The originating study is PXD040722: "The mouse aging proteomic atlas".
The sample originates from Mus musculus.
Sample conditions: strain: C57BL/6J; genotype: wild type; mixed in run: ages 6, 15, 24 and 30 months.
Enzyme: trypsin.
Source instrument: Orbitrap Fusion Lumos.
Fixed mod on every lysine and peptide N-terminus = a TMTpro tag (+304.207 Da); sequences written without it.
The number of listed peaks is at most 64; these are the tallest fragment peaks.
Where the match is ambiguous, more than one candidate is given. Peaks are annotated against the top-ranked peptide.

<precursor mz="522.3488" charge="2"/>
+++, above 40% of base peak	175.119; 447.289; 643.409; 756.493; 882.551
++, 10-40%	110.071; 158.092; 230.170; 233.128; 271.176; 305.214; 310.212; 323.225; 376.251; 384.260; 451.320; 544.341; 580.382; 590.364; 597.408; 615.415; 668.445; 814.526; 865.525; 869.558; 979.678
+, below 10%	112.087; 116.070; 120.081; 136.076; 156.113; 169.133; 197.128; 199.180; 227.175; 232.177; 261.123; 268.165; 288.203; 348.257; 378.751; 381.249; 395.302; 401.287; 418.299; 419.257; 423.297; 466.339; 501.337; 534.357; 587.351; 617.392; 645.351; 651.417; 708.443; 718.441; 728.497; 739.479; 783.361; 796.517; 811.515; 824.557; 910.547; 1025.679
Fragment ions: [(112.087, "Imm-R-17"), (158.092, "y1-17"), (169.133, "internal PV-28"), (175.119, "y1"), (197.128, "internal PV"), (199.180, "internal LL-28"), (227.175, "internal LL"), (268.165, "internal APV"), (271.176, "y2-17"), (288.203, "y2"), (305.214, "whole tag"), (310.212, "internal PVL"), (348.257, "a1"), (376.251, "b1"), (381.249, "internal APVL"), (384.260, "y3-17"), (401.287, "y3"), (423.297, "internal PVLL"), (447.289, "b2"), (544.341, "b3"), (580.382, "y5-17"), (597.408, "y5"), (615.415, "a4"), (643.409, "b4"), (651.417, "y6-17"), (668.445, "y6"), (728.497, "a5"), (756.493, "b5")]
Putative IDs:
1. AAPVLLR	confident, 99%
Elemental formula: C42[13C]7H87N11[15N]2O11
Calculated monoisotopic mass: 1042.6824 Da
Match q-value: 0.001
From protein: Vitamin K epoxide reductase complex subunit 1-like protein 1 (Vkorc1l1, Q6TEK5)
Protein positions: 2-8
Observed mass: 1042.683 Da
Order not shown by the fragments: none